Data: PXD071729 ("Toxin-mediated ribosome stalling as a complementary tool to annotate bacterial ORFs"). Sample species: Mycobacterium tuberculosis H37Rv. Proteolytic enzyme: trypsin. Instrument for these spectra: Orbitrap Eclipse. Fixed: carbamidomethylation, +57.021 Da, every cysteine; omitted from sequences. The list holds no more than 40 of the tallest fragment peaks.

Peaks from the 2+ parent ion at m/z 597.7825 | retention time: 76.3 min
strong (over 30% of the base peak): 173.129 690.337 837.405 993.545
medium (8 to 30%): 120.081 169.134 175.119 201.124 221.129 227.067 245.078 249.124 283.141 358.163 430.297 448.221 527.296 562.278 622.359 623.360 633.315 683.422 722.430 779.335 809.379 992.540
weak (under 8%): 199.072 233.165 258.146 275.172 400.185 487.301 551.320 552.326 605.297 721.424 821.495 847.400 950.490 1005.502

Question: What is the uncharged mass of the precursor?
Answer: The calculation (m/z − 1.00728) × 2 returns 1193.550 Da.

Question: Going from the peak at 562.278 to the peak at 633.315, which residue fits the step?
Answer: The interval measures 71.037 and matches alanine (A), residue mass 71.037.

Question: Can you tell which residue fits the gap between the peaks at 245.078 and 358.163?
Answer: Observed 113.085, residue mass 113.084, matched to leucine or isoleucine (L/I).

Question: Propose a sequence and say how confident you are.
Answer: EDLFGACLNR - very strong, 99%

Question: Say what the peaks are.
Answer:
  175.12 y1
  562.28 y4
  633.32 y5
  690.34 y6
  837.41 y7
  950.49 y8
  245.08 b2
  358.16 b3
  227.07 b2-H2O
  120.08 immonium F

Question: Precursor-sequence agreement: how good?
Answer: The m/z calculates to 597.7822, so the error is +0.5 ppm.

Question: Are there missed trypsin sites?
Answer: No.